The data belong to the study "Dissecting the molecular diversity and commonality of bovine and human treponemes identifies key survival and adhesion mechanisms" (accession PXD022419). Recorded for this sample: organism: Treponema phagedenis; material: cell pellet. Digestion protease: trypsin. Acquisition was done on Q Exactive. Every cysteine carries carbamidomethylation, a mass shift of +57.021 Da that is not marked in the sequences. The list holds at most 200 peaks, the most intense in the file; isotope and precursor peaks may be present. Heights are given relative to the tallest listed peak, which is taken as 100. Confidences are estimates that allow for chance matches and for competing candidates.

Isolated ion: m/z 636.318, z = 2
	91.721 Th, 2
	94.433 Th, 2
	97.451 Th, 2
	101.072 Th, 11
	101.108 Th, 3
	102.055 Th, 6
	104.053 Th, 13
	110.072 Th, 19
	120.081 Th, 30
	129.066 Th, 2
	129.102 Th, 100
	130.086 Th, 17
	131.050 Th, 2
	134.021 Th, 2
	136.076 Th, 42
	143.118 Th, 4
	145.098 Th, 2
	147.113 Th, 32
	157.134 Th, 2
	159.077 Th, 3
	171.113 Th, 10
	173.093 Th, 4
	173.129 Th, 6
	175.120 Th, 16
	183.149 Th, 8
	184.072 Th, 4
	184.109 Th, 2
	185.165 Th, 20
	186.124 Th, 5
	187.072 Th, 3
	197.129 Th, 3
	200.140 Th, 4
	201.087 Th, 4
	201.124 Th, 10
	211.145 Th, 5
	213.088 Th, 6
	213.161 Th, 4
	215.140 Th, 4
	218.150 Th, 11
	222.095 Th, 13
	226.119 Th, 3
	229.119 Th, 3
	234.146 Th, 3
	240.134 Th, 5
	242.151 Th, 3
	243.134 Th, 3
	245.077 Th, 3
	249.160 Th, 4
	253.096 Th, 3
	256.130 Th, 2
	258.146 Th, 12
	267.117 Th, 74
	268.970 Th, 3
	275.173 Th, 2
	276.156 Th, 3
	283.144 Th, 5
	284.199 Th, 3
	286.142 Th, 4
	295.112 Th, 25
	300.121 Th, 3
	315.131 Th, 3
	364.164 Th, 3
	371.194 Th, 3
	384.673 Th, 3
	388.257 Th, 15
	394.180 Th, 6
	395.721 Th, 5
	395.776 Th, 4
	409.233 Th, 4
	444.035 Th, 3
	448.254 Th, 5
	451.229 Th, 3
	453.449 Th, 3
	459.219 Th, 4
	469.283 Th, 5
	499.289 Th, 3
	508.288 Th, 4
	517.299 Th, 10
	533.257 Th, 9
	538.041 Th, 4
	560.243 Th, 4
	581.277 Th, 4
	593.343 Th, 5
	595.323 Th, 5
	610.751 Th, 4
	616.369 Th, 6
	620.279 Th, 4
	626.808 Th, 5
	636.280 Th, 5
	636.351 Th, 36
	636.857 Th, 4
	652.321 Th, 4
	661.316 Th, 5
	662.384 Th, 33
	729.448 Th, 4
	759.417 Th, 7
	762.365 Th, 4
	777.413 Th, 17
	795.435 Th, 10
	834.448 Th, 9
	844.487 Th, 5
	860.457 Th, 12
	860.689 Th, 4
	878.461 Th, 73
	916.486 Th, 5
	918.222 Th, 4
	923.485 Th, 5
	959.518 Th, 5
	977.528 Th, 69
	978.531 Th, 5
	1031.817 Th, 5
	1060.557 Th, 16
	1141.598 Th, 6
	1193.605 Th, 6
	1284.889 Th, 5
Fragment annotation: 104.053 imm. M; 136.076 imm. Y; 175.120 y1; 267.117 a2; 295.112 b2; 394.180 b3; 448.254 y4; 662.384 y6; 777.413 y7; 860.457 y8-H2O; 878.461 y8; 959.518 y9-H2O; 977.528 y9; 978.531 y9 isotope
Call: MYVTDTISSVR
Match probability: 0.99
Mods: none
Theoretical neutral mass: 1270.6227 Da
Matched intensity: 36%
Backbone bonds with an ion: 6 of 10
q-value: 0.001
Protein match: Uncharacterized protein (FUT82_05265, A0A0B7GTB5)
Position in protein: 161-171
Residues the ladder does not order: M1-Y2, T6-I7, S8-V10